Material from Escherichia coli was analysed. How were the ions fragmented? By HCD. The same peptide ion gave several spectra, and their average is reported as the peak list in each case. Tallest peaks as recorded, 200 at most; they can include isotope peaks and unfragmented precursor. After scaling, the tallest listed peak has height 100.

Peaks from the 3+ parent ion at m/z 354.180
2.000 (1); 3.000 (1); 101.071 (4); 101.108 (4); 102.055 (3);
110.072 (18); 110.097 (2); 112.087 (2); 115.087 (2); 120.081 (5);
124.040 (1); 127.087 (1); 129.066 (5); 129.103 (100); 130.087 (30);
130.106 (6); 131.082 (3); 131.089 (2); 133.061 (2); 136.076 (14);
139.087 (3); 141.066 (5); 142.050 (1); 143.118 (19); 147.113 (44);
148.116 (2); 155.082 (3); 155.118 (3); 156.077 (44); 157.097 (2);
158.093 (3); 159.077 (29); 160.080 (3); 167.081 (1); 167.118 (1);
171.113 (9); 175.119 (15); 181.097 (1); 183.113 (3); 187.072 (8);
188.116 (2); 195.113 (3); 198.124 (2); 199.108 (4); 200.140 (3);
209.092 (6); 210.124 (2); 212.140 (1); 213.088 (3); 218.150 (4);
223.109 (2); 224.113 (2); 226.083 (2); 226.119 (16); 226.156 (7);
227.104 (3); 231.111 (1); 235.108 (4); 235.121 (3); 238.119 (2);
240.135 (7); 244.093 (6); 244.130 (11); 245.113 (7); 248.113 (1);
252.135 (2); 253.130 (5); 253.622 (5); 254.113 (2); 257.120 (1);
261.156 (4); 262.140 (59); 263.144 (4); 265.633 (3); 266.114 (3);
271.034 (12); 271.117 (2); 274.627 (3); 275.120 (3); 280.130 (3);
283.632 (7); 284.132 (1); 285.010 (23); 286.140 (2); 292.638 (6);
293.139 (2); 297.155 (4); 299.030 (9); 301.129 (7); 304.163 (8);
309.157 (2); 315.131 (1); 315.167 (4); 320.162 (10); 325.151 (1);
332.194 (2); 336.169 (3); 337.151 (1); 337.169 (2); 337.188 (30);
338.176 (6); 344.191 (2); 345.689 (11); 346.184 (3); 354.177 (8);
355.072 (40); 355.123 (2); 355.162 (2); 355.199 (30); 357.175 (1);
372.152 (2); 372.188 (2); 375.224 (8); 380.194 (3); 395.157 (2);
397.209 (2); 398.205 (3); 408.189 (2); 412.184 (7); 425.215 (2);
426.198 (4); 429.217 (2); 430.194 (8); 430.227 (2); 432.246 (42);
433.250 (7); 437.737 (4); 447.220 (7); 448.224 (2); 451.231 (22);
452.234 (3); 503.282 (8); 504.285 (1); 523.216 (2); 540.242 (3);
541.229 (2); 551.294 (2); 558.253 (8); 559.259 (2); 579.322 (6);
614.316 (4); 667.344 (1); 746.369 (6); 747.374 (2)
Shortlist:
* DAKDQAGIDK (confident)
Modified residues: none
Elemental formula: C43H73N13O18
Theoretical neutral mass: 1059.5197 Da
Protein's organism: Escherichia coli
Order not fixed by the main ion series: D1-A2
Ion assignments:
y1: 147.113
y2: 262.140
y3: 375.224
y3²⁺: 188.116
y4: 432.246
y5: 503.282
y7: 746.369
y8²⁺: 437.737
b2: 187.072
b3: 315.167
b4: 430.194
b5: 558.253
y1-H2O: 129.103
y1-NH3: 130.087
y2-H2O: 244.130
y2-NH3: 245.113
y6-NH3: 614.316
y8-NH3²⁺: 429.217
b3-H2O: 297.155
b4-H2O: 412.184
b5-H2O: 540.242
b5-NH3: 541.229
b5-NH3²⁺: 271.117
a2: 159.077
parent³⁺: 354.177
int QAG: 257.120
int GID: 286.140
int DQA: 315.131
int AGID: 357.175
int DQAG: 372.152
int KDQ: 372.188
immonium Q: 101.071
immonium K: 101.108
y1-H2O+i: 130.106
y1-NH3+i: 131.089
y1+i: 148.116
a2+i: 160.080
y2+i: 263.144
y4+i: 433.250
y5+i: 504.285
b5+i: 559.259
y7+i: 747.374